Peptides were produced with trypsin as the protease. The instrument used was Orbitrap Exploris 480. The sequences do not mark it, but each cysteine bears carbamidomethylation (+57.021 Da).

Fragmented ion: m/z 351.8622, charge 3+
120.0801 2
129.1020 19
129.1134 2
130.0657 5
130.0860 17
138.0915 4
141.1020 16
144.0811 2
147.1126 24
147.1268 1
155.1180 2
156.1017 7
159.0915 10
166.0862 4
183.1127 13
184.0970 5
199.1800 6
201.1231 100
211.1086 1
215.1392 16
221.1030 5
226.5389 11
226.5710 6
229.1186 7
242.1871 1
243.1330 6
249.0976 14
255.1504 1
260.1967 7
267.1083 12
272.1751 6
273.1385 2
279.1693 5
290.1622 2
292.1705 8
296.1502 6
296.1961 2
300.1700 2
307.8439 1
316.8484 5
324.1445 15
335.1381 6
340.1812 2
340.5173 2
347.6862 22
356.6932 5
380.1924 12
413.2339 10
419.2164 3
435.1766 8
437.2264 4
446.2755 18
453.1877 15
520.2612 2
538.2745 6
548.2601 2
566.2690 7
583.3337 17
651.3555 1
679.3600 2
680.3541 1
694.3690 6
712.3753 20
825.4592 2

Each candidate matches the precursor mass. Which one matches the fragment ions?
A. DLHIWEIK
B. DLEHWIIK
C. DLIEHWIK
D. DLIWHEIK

Answer: C (DLIEHWIK). The b and y ions that match come to 5 for A, 5 for B, 10 for C and 7 for D.

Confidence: 99%
Annotated peaks:
201.1231	a2
147.1126	y1
347.6862	y5-H2O(2+)
712.3753	y5
129.1020	y1-H2O
446.2755	y3
130.0860	y1-NH3
583.3337	y4
215.1392	internal IE-CO
453.1877	internal EHW
324.1445	internal HW
249.0976	internal EH-H2O
267.1083	internal EH
380.1924	internal IEH
413.2339	y6(2+)
159.0915	imm W
435.1766	internal EHW-H2O
292.1705	y4(2+)
566.2690	internal IEHW
229.1186	b2
260.1967	y2
243.1330	internal IE
272.1751	internal WI-CO
296.1502	internal HW-CO
694.3690	y5-H2O
356.6932	y5(2+)
437.2264	internal HWI
825.4592	y6
300.1700	internal WI
242.1871	y2-H2O
211.1086	b2-H2O